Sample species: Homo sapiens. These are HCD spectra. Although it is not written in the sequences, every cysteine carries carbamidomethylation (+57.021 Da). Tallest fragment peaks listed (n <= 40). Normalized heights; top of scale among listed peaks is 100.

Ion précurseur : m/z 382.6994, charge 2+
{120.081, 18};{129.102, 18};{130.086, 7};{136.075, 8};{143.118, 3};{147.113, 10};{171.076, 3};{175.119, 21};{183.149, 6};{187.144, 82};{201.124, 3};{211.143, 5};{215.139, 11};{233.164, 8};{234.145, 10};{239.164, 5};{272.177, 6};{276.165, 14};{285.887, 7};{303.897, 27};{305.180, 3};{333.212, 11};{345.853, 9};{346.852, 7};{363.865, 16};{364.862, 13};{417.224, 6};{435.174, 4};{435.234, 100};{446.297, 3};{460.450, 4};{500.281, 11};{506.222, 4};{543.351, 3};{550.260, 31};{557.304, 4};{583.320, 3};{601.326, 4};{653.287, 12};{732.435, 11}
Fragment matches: y1 +R (175.12); y3 +PY (435.23); y4 +D (550.26); b2 +TL (215.14); y3-H2O (417.22); a2 (187.14); imm. Y (136.08)
ID: TLDPYR
Posterior probability: 60%
Alternatives: other (40%)